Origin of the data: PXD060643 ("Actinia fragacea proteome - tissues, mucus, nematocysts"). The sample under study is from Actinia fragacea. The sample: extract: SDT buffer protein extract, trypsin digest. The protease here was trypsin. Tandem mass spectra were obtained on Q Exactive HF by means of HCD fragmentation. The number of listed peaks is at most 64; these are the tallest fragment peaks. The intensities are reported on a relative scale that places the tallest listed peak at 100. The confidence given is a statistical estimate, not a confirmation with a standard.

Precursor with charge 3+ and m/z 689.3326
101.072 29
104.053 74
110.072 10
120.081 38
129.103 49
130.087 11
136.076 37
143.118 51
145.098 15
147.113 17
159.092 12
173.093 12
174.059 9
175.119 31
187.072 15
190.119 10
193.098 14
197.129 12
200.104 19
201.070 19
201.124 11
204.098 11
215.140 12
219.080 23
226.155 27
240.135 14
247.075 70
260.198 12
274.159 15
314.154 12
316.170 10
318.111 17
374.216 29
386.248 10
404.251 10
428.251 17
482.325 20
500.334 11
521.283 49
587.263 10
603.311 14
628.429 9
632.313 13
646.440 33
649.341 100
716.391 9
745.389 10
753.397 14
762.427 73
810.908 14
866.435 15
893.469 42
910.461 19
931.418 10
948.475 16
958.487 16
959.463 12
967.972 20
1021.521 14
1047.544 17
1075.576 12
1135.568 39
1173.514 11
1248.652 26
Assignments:
175.119 y1 +R
374.216 y3 +AQ
521.283 y4 +F
649.341 y5 +Q
762.427 y6 +I
893.469 y7 +M
1021.521 y8 +Q
1135.568 y9 +N
1248.652 y10 +I
753.397 y12 2+ +EK
810.908 y13 2+ +D
910.461 y15 2+ +AQ
967.972 y16 2+ +D
247.075 b2 +MD
318.111 b3 +A
931.418 b8
1173.514 b10 +NQ
587.263 b10 2+
632.313 y5-NH3
866.435 y14-NH3 2+
959.463 y16-NH3 2+
219.080 a2
187.072 int(DA)
200.104 int(AQ)
101.072 immonium Q
104.053 immonium M
120.081 immonium F
Leading candidate: MDAQDEKINQMIQFAQR, firm
Modified residues: none
Chemical formula: C86H140N26O29S2
Calculated monoisotopic mass: 2064.9721 Da
Precursor error: +1.9 ppm
Share of listed intensity explained: 58%
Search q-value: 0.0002
Protein: Spectrin beta chain (LOC116290061, A0A6P8HCV3)
Observed mass: 2064.976 Da
Residues whose order the peaks leave open: E6-K7, A15-Q16